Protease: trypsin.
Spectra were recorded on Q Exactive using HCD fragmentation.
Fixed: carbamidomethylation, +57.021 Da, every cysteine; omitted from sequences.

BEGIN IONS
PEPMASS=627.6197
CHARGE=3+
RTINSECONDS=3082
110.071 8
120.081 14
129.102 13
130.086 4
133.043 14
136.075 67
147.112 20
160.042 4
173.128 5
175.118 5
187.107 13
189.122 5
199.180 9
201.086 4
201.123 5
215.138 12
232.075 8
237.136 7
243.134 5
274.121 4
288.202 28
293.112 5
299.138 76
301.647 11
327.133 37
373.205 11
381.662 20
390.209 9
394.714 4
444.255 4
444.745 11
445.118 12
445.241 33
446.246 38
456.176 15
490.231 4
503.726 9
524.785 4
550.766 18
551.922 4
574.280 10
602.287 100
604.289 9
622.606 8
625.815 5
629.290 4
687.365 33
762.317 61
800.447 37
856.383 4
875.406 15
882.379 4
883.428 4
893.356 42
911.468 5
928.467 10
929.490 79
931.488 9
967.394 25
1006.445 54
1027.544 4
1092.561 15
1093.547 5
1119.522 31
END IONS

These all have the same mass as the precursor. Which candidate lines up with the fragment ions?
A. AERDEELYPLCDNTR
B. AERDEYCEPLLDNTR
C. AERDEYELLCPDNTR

Candidate C. Matches (b and y ions) = 6 for A, 3 for B and 12 for C.

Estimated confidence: firm
Fragment annotation: 175.12 [y(1)+], 390.21 [y(3)+], 602.29 [y(5)+], 301.65 [y(5)++], 762.32 [y(6)+], 381.66 [y(6)++], 875.41 [y(7)+], 201.09 [b(2)+], 893.36 [b(7)+], 1006.45 [b(8)+], 503.73 [b(8)++], 1119.52 [b(9)+], 133.04 [imm(C(cam))], 136.08 [imm(Y)]